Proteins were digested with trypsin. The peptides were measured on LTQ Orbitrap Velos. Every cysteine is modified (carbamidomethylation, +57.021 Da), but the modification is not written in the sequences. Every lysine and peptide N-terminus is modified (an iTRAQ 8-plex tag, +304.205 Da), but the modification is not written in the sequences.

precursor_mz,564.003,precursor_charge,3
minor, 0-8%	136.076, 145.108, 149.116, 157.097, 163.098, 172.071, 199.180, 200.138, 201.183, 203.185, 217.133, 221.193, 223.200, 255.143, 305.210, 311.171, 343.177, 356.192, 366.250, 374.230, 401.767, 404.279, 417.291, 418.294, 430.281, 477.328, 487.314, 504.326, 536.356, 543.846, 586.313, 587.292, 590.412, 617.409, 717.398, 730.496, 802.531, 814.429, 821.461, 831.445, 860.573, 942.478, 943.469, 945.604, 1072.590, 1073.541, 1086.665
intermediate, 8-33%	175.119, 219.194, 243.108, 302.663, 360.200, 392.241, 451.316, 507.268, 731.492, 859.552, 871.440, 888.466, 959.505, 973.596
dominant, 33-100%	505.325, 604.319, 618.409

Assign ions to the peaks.
y1: 175.119
y3: 360.200
y4: 507.268
y5: 604.319
y5(2+): 302.663
y6: 717.398
y7: 831.445
y8: 888.466
y9: 959.505
y10: 1072.590
b1: 392.241
b2: 505.325
b3: 618.409
b4: 731.492
b5: 802.531
b6: 859.552
b7: 973.596
b8: 1086.665
y3-17: 343.177
y5-17: 587.292
y7-17: 814.429
y8-17: 871.440
y9-17: 942.478
b2-18: 487.314
a2: 477.328
a3: 590.412
a7: 945.604
internal-GN: 172.071
internal-AGN: 243.108
internal-IAGN: 356.192
tag ion: 305.210

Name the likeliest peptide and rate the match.
SLLIAGNLPFGQR [firm]

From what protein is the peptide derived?
Uncharacterized protein (PTTT1_LOCUS52884, A0A8J9X7F8), residues 599 to 611.